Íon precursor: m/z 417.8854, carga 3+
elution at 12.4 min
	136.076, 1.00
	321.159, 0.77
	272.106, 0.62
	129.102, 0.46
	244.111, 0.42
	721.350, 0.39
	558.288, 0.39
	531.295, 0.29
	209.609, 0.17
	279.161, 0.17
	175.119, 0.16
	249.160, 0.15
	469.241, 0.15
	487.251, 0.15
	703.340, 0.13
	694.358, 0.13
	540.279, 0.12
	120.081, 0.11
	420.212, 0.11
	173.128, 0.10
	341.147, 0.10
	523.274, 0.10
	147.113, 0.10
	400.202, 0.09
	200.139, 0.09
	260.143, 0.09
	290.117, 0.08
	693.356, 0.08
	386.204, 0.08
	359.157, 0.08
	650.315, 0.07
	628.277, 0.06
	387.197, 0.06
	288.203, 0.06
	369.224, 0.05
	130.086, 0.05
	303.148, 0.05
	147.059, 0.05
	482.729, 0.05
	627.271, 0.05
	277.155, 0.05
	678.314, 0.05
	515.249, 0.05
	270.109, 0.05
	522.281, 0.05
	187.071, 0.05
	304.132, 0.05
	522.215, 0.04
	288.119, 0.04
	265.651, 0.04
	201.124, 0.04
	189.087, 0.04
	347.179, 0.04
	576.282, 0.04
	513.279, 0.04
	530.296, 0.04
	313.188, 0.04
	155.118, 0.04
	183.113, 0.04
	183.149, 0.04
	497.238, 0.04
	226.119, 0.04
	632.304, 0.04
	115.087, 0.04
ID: AKGETAYLPC(+71.04)K
Probability: 0.90
Modified residues: propionamide on C10; Formula: C55H90N14O17S; Bond coverage: 8 of 10; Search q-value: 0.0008; Measured neutral mass: 1250.634 Da; Order not fixed by the main ion series: A1-K2, G3-E4
Matched peaks: 120.081 (b3-H2O^2), 129.102 (y1-H2O), 130.086 (y1-NH3), 136.076 (imm(Y)), 147.113 (y1), 183.113 (b2-NH3), 187.071 (internal GE), 200.139 (b2), 209.609 (y3^2), 244.111 (internal PC(+71.04)-CO), 249.160 (internal YL-CO), 270.109 (internal GET-H2O), 272.106 (internal PC(+71.04)), 277.155 (internal YL), 288.119 (internal GET), 303.148 (y2-H2O), 304.132 (y2-NH3), 321.159 (y2), 359.157 (internal GETA), 386.204 (b4), 400.202 (y3-H2O), 469.241 (b5-H2O), 487.251 (b5), 530.296 (a6), 531.295 (y4), 540.279 (b6-H2O), 558.288 (b6), 693.356 (a7), 694.358 (y5), 703.340 (b7-H2O), 721.350 (b7)

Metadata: The biological source of the sample is Homo sapiens. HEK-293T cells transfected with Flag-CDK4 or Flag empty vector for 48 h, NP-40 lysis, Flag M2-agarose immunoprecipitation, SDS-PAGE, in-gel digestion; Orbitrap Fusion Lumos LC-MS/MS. The proteins had been digested by trypsin. Setup: Orbitrap Fusion Lumos, HCD.